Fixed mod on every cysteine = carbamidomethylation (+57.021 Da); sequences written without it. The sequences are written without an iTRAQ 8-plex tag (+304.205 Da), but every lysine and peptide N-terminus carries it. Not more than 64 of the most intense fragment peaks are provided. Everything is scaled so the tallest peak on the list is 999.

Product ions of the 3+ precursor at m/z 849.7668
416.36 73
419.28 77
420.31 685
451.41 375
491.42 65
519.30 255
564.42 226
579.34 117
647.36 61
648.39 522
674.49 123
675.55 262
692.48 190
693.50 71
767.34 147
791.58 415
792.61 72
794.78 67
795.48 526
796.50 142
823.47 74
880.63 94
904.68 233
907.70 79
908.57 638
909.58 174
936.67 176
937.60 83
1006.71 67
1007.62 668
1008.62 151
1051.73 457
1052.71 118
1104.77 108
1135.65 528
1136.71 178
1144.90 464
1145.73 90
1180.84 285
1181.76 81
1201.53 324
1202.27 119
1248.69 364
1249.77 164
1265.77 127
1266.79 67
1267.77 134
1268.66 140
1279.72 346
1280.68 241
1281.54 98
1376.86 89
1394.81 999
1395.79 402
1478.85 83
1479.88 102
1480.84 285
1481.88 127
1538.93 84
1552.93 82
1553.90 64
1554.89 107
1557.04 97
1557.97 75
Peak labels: 416.36 (y3), 579.34 (y4), 823.47 (b4), 936.67 (b5), 1104.77 (b7), 1267.77 (b8), 1479.88 (b10), 1144.90 (b16++), 1201.53 (b17++), 692.48 (b3-NH3), 1135.65 (b16-H2O++), 693.50 (b3-NH3 isotope), 937.60 (b5 isotope)
Assignment: YQLNLPAYPDTECVYRLQ (0.99)
Mods: only the fixed ones; Molecular formula: C108[13C]7H175N28[15N]O34S; Bonds covered: 9 of 17; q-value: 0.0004; Precursor neutral mass: 2546.279 Da; Residues whose order the peaks leave open: Y1-N4, P6-A7, P9-D10, T11-V14

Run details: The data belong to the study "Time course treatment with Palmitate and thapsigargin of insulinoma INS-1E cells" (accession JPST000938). This sample is of Rattus rattus origin. Conditions of this sample: material: INS-1E insulinoma cells; strain: INS-1E. Protein digestion was performed with trypsin. Which instrument and fragmentation? LTQ Orbitrap Velos and CID. Fragments were measured at unit resolution, so match them within 0.5 m/z.